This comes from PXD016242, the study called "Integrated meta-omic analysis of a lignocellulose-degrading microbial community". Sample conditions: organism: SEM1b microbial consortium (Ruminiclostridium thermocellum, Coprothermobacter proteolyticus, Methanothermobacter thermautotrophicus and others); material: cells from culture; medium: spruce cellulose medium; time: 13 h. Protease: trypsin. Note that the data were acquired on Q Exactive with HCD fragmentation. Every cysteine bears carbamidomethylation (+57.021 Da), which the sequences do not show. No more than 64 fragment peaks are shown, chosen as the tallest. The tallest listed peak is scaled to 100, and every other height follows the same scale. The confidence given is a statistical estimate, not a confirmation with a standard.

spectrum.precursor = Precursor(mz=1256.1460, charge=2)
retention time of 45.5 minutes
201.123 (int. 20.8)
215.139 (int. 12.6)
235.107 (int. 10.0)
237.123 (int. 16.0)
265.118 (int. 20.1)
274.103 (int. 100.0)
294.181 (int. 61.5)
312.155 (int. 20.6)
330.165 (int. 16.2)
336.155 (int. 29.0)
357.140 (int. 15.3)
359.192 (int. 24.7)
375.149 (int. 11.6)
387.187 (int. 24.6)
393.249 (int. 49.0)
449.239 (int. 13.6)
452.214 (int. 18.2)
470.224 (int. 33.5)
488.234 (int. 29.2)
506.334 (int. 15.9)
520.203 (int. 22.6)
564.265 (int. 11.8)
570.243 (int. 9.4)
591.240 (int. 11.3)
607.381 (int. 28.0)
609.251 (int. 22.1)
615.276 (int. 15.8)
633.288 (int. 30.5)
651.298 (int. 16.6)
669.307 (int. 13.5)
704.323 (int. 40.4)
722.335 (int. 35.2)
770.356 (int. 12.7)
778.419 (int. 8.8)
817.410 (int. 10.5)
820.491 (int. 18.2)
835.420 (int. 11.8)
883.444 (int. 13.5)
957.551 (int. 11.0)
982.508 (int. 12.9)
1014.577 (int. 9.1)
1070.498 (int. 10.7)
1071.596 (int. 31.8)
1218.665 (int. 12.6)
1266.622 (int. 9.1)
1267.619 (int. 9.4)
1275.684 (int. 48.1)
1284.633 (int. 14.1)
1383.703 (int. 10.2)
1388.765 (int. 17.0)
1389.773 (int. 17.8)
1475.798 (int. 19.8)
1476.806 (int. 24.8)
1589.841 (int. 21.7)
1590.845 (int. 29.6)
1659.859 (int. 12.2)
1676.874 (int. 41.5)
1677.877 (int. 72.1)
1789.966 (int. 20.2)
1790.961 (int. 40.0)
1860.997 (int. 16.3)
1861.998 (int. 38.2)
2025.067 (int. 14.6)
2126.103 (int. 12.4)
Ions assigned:
294.181  y2
393.249  y3
506.334  y4
607.381  y5
820.491  y7
957.551  y8
1014.577  y9
1071.596  y10
1218.665  y11
1275.684  y12
1388.765  y13
1475.798  y14
1589.841  y15
1676.874  y16
1789.966  y17
1860.997  y18
274.103  b3
387.187  b4
488.234  b5
651.298  b6
722.335  b7
835.420  b8
1659.859  y16-NH3
470.224  b5-H2O
633.288  b6-H2O
704.323  b7-H2O
817.410  b8-H2O
359.192  a4
201.123  int. LS
215.139  int. IT
235.107  int. YA
237.123  int. TY-CO
265.118  int. TY
312.155  int. DIT-H2O
330.165  int. DIT
336.155  int. TYA
449.239  int. ITYA
1389.773  y13 isotope
1476.806  y14 isotope
1590.845  y15 isotope
1677.877  y16 isotope
1790.961  y17 isotope
Suggested sequence: SADITYALSNSLGFGGHNVTIVFK
Match probability: 99%
Error: -1.2 ppm
Bonds covered: 19 of 23
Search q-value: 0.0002
Precursor neutral mass: 2510.277 Da
Order not shown by the fragments: S1-D3, N18-V19, F23-K24